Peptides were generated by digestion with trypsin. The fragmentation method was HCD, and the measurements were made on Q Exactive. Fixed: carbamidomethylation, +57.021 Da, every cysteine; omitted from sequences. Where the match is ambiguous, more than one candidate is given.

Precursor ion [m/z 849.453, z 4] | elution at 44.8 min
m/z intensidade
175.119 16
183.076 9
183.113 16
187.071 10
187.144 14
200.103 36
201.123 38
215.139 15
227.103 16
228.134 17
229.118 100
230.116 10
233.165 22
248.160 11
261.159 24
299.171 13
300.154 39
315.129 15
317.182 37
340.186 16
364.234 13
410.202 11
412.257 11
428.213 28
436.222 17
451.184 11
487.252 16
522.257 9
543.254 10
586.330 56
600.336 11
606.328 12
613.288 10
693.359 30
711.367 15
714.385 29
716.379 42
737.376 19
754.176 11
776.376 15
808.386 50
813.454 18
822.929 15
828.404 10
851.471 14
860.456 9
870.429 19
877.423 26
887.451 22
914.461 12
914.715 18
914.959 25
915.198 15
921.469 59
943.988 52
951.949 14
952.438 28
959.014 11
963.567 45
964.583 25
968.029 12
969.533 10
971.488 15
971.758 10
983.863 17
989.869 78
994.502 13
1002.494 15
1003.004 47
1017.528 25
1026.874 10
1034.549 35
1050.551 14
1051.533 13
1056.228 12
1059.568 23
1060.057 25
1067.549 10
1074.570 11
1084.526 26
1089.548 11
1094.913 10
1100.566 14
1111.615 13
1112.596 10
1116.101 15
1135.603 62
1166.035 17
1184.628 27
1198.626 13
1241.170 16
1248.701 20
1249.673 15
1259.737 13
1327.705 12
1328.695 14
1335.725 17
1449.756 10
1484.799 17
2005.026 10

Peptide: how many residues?
Number of residues: 31.

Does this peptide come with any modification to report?
No, there is none to report.

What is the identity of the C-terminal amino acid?
Lysine, symbol K.

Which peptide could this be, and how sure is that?
LDAQPELFIHIIPDKTNNSLTIIDSGIGMTK
Confidence: confident
Competing matches: none close

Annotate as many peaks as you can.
{"y2 +TK": 248.160, "y4 +GM": 436.222, "y6 +GI": 606.328, "y7 +S": 693.359, "y8 +D": 808.386, "y9 +I": 921.469, "y10 +I": 1034.549, "y11 +T": 1135.603, "y13 +SL": 1335.725, "y14 +N": 1449.756, "y19": 2005.026, "y21²⁺ +II": 1116.101, "y22²⁺ +H": 1184.628, "y23²⁺ +I": 1241.170, "y27³⁺": 989.869, "y29³⁺ +AQ": 1056.228, "b2 +LD": 229.118, "b3 +A": 300.154, "b4 +Q": 428.213, "b8": 914.461, "b19³⁺": 716.379, "y10-NH3": 1017.528, "y19-NH3²⁺": 994.502, "y20-H2O²⁺": 1050.551, "b4-H2O": 410.202, "a2": 201.123, "DA internal": 187.071, "LT-CO internal": 187.144, "AQ internal": 200.103, "LT internal": 215.139, "PE internal": 227.103, "GIG internal": 228.134, "LF-CO internal": 233.165, "LF internal": 261.159, "DAQ internal": 315.129, "PEL internal": 340.186, "IHI internal": 364.234, "PELF internal": 487.252, "PELFI internal": 600.336}

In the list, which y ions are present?
y2, y4, y6, y7, y8, y9, y10, y11, y13, y14, y19, y21, y22, y23, y27 and y29.

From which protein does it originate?
Heat shock cognate protein 80 (LOC104233418, A0A1U7X602, Nicotiana sylvestris), residues 57 to 87; number of other genes with the same peptide: 4.

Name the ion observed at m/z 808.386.
Peak m/z 808.386 -> y8: the last 8 residues (DSGIGMTK), charge 1+.